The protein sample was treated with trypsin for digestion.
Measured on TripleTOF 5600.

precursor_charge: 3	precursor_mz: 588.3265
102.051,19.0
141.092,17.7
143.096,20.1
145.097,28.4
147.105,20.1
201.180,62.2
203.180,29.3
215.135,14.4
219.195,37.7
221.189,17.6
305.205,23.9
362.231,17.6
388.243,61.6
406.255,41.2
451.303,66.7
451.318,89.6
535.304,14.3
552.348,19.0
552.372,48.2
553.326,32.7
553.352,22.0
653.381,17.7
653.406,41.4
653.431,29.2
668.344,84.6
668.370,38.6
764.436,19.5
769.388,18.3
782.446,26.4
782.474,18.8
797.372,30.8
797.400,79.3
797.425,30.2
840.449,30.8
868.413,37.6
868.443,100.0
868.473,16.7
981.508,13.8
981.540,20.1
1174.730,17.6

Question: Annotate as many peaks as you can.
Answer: b5 at 868.443, y1 at 451.318, b3 at 668.344, b4 at 797.400, y2 at 552.372, y3 at 653.406, b1 at 406.255, b2 at 553.326, y4 at 782.446, y4-H2O at 764.436, b2-H2O at 535.304, b6 at 981.508

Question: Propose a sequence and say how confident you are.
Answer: [+304.2054]-TFN[+0.9840]EALETTK[+304.2054] - 0.99

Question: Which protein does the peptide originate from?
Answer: Phosphoglycerate kinase (Ahy_B08g090730, A0A444Y0K3), residues 389 to 398 (shared; other genes: 1).